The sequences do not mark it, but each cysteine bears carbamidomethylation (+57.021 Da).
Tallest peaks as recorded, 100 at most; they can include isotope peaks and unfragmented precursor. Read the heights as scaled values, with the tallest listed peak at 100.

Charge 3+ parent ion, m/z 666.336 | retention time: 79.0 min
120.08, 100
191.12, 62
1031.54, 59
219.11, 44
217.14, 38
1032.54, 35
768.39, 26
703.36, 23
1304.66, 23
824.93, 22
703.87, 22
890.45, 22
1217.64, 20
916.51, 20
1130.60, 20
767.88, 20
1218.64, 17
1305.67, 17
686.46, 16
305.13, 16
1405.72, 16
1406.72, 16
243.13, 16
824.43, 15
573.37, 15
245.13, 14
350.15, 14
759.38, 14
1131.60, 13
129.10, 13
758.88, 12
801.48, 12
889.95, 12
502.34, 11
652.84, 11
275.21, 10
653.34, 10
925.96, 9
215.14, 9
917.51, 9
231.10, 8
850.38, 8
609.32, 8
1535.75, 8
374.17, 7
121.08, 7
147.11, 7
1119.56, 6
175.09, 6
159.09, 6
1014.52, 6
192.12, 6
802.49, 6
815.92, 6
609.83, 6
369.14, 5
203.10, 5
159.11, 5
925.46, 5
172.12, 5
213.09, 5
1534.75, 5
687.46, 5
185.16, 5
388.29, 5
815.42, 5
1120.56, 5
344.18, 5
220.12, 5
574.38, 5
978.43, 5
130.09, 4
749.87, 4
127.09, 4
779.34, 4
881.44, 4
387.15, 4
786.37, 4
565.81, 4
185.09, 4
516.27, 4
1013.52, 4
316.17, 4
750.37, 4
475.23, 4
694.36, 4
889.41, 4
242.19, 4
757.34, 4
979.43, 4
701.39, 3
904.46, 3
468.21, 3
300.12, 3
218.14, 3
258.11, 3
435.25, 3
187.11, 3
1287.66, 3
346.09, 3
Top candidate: FAMLETSSVDDDLANLKK [99%]
Formula: C86H141N21O31S
Monoisotopic mass: 1995.9823 Da
Share of listed intensity explained: 88%
Cleavages seen: 17 of 17
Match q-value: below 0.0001
Identified fragments:
| m/z | ion |
|---|---|
| 147.11 | y1+ |
| 275.21 | y2+ |
| 388.29 | y3+ |
| 502.34 | y4+ |
| 573.37 | y5+ |
| 686.46 | y6+ |
| 801.48 | y7+ |
| 916.51 | y8+ |
| 1031.54 | y9+ |
| 516.27 | y9++ |
| 1130.60 | y10+ |
| 565.81 | y10++ |
| 1217.64 | y11+ |
| 609.32 | y11++ |
| 1304.66 | y12+ |
| 652.84 | y12++ |
| 1405.72 | y13+ |
| 703.36 | y13++ |
| 1534.75 | y14+ |
| 767.88 | y14++ |
| 824.43 | y15++ |
| 889.95 | y16++ |
| 925.46 | y17++ |
| 219.11 | b2+ |
| 350.15 | b3+ |
| 129.10 | y1-H2O+ |
| 130.09 | y1-NH3+ |
| 1013.52 | y9-H2O+ |
| 694.36 | y13-H2O++ |
| 758.88 | y14-H2O++ |
| 815.42 | y15-H2O++ |
| 815.92 | y15-NH3++ |
| 191.12 | a2+ |
| 159.11 | int(SV-CO) |
| 187.11 | int(SV) |
| 203.10 | int(ET-CO) |
| 213.09 | int(ET-H2O) |
| 215.14 | int(LE-CO) |
| 217.14 | int(ML-CO) |
| 231.10 | int(ET) |
| 242.19 | int(LK) |
| 243.13 | int(LE) |
| 245.13 | int(ML) |
| 316.17 | int(AML) |
| 344.18 | int(LET) |
| 346.09 | int(DDD) |
| 374.17 | int(MLE) |
| 475.23 | int(MLET) |
| 120.08 | Imm-F |
| 121.08 | Imm-F iso1 |
| 192.12 | a2+ iso1 |
| 218.14 | int(ML-CO) iso1 |
| 220.12 | b2+ iso1 |
| 574.38 | y5+ iso1 |
| 609.83 | y11++ iso1 |
| 653.34 | y12++ iso1 |
| 687.46 | y6+ iso1 |
| 703.87 | y13++ iso1 |
| 759.38 | y14-H2O++ iso1 |
| 768.39 | y14++ iso1 |
| 802.49 | y7+ iso1 |
| 824.93 | y15++ iso1 |
| 890.45 | y16++ iso1 |
| 917.51 | y8+ iso1 |
| 925.96 | y17++ iso1 |
| 1032.54 | y9+ iso1 |
| 1131.60 | y10+ iso1 |
| 1218.64 | y11+ iso1 |
| 1305.67 | y12+ iso1 |
| 1406.72 | y13+ iso1 |
| 1535.75 | y14+ iso1 |

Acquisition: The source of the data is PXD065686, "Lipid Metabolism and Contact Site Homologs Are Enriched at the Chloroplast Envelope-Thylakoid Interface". In terms of species, the sample is from Lathyrus oleraceus. Experimental condition: material: chloroplast membrane fraction; extract: sucrose gradient membrane fraction, in-gel tryptic digest. Digestion protease: trypsin. Instrument for these spectra: Orbitrap Eclipse.